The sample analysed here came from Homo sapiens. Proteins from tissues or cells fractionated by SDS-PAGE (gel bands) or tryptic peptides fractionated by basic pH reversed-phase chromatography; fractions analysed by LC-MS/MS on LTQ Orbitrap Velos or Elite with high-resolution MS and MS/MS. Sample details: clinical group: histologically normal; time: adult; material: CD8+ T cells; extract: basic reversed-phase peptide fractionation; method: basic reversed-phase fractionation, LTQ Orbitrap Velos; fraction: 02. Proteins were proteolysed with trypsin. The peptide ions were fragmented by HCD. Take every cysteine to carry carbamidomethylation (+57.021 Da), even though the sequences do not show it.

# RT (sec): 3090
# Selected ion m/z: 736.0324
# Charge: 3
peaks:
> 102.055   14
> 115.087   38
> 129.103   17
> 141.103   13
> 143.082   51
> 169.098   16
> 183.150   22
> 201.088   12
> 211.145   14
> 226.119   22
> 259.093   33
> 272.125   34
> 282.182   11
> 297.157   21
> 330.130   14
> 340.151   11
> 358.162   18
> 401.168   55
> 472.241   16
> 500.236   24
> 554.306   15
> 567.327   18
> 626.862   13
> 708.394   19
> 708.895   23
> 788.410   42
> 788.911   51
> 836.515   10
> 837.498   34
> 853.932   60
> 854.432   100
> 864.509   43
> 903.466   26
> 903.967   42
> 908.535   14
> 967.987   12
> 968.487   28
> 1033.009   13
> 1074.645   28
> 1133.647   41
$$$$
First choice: AAEEVMCYTSLQLRPPQGR
Probability: 90%
Competing matches: none found
Modified residues: only the fixed ones | Monoisotopic mass: 2205.0671 Da | Share of listed intensity explained: 70% | Residues whose order the peaks leave open: T9-R14, P15-R19
Fragment ions:
- 102.055: immonium E
- 115.087: a2+
- 143.082: b2+
- 201.088: internal-AE
- 226.119: internal-PQ
- 259.093: internal-EE
- 272.125: b3+
- 330.130: internal-AEE
- 340.151: internal-EEV-H2O
- 358.162: internal-EEV
- 401.168: b4+
- 472.241: a5+
- 500.236: b5+
- 554.306: y5+
- 567.327: y10-H2O++
- 626.862: y11++
- 708.394: y12++
- 708.895: y12++ 13C
- 788.410: y13++
- 788.911: y13++ 13C
- 853.932: y14++
- 854.432: y14++ 13C
- 903.466: y15++
- 903.967: y15++ 13C
- 967.987: y16++